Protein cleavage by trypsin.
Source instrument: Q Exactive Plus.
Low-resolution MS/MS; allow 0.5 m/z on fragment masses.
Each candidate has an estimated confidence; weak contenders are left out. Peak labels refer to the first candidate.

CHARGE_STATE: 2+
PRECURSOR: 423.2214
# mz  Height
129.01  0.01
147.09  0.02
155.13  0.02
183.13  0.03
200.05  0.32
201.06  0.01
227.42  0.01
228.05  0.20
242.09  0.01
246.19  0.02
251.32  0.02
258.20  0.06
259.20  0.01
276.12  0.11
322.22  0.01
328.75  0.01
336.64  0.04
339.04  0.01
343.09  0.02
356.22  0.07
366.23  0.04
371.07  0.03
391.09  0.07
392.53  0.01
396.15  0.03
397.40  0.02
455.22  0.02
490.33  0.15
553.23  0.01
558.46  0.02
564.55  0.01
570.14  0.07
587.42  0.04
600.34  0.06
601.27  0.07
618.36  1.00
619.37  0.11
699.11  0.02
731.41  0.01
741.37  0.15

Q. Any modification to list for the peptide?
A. None to report.

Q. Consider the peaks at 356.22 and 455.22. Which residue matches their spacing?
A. The distance between the peaks is 99.00, which fits the residue mass of valine (V), 99.07.

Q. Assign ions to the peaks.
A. y2 +EK at 276.12, y3 +D at 391.09, y4 +V at 490.33, y5 +Q at 618.36, y6++ +I at 366.23, b2 +NI at 228.05, b3 +Q at 356.22, b4 +V at 455.22, b5 +D at 570.14, y2-H2O at 258.20, y5-H2O at 600.34, y5-NH3 at 601.27, a2 at 200.05, y5 isotope at 619.37

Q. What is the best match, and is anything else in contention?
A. NIQVDEK, 0.99

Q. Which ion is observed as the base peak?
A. m/z 618.36: y5, the last 5 residues (QVDEK), charge 1+.

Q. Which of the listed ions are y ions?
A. y2, y3, y4, y5 and y6.